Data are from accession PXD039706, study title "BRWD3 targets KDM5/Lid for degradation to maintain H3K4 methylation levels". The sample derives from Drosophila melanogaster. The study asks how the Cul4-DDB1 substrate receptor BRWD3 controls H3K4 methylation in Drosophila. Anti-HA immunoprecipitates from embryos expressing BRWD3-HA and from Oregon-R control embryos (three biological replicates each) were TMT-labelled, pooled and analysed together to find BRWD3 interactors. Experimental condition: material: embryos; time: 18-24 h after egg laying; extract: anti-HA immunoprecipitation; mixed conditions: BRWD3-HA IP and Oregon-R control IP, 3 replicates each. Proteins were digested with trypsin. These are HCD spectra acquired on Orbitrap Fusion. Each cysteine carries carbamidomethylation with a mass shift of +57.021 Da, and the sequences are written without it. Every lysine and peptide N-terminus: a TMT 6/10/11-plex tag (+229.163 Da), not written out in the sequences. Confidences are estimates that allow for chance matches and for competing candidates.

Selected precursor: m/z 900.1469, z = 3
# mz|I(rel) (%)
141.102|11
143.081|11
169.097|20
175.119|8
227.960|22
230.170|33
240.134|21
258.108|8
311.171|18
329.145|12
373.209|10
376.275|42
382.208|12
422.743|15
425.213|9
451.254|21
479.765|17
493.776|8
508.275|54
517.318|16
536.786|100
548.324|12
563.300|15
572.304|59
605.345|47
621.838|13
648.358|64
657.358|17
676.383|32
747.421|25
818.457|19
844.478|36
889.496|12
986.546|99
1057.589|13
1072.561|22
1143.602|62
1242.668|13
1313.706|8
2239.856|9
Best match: LSSMPVGGGGAVAAADAAPAAAAGGDK, probability 0.99
Modified residues: only the fixed ones
Molecular formula: C109[13C]8H194N30[15N]2O38S
Explained intensity: 65%
Precursor neutral mass: 2697.419 Da
Fragment matches:
986.55 → y9
648.36 → b4
1143.60 → b11
605.35 → y4
376.28 → y1
844.48 → b6
230.17 → whole tag
676.38 → y5
747.42 → y6
1072.56 → b10
240.13 → internal AAP
169.10 → internal AP
818.46 → y7
311.17 → internal PVGG
517.32 → b3
1057.59 → y10
1242.67 → b12
548.32 → y3
889.50 → y8
329.15 → internal AAAD
382.21 → internal PAAAA
141.10 → internal AP-CO
143.08 → internal AA
425.21 → internal PVGGGG
258.11 → internal AAD
1313.71 → b13
493.78 → y9^2